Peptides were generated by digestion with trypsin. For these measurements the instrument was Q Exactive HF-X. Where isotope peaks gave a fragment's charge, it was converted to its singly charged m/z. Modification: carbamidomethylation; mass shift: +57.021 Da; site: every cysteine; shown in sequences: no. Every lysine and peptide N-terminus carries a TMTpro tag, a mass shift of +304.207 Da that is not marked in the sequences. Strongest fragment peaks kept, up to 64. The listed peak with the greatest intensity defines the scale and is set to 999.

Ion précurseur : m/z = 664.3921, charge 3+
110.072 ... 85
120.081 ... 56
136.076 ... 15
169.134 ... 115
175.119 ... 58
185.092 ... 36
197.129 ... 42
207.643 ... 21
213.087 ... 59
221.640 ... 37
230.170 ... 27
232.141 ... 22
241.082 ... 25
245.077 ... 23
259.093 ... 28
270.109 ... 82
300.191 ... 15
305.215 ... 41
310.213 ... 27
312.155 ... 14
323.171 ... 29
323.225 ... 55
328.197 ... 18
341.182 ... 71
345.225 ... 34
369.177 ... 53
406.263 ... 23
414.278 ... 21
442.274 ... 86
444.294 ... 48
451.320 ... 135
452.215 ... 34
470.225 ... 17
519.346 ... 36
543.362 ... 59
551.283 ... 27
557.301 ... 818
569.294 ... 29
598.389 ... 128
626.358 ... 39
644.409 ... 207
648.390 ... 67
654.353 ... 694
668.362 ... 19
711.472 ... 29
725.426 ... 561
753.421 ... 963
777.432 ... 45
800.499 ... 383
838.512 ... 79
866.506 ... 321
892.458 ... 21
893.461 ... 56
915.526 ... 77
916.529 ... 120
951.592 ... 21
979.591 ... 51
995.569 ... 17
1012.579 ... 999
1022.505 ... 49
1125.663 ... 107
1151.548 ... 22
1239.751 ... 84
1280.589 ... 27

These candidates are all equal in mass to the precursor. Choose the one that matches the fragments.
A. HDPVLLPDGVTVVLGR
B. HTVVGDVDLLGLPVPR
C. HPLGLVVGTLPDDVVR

Which one? A, HDPVLLPDGVTVVLGR. For the b and y ions, the match counts are 17 for A, 5 for B and 3 for C.

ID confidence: secure, 99%
Fragment ions: 175.12 (y1), 232.14 (y2), 345.23 (y3), 444.29 (y4), 543.36 (y5), 644.41 (y6), 800.50 (y8), 915.53 (y9), 1012.58 (y10), 1125.66 (y11), 442.27 (b1), 221.64 (b1++), 557.30 (b2), 654.35 (b3), 753.42 (b4), 866.51 (b5), 979.59 (b6), 328.20 (y3-NH3), 414.28 (a1), 626.36 (a3), 725.43 (a4), 838.51 (a5), 951.59 (a6), 169.13 (internal PV-CO), 185.09 (internal DP-CO), 197.13 (internal PV), 213.09 (internal DP), 270.11 (internal PDG), 300.19 (internal VTV), 310.21 (internal PVL), 312.16 (internal DPV), 369.18 (internal PDGV), 470.23 (internal PDGVT), 569.29 (internal PDGVTV), 110.07 (imm(H)), 305.22 (whole tag)